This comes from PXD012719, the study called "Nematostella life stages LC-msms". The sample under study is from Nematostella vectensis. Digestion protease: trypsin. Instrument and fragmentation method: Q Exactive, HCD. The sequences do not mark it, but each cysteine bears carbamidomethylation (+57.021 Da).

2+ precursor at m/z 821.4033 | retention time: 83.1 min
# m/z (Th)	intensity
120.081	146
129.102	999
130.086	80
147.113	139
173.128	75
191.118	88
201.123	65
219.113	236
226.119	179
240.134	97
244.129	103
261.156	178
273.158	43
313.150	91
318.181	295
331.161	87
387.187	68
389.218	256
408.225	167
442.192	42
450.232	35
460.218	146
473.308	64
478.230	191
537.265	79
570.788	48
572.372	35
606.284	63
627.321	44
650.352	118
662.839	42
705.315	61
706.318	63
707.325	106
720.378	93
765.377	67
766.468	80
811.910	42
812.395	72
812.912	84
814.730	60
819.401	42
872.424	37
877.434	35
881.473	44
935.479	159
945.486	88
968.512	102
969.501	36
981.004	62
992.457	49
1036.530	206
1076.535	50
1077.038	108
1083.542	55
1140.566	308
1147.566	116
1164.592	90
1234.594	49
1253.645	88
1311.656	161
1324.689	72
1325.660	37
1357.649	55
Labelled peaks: 129.10 [y1-H2O] | 1036.53 [y9] | 478.23 [b4] | 261.16 [y2] | 408.23 [y3] | 1311.66 [y11] | 935.48 [y8] | 120.08 [Imm-F] | 460.22 [b4-H2O] | 147.11 [y1] | 650.35 [y5] | 1147.57 [y10-NH3] | 707.33 [b6] | 244.13 [y2-NH3] | 720.38 [y12(2+)] | 313.15 [b3-H2O] | 1164.59 [y10] | 331.16 [b3] | 130.09 [y1-NH3] | 537.27 [y4] | 812.40 [parent-H2O(2+)] | 387.19 [TGLD internal] | 765.38 [y6] | 606.28 [b5] | 992.46 [b9] | 1234.59 [b11] | 877.43 [b8] | 450.23 [a4]
Proposed peptide: SDKFQTGLDLEFNK [90%]
Elemental formula: C73H112N18O25
Theoretical neutral mass: 1640.8046 Da
Explained intensity: 55%
Taxon: Nematostella vectensis
Precursor neutral mass: 1640.792 Da
Order not fixed by the main ion series: S1-D2, G7-L8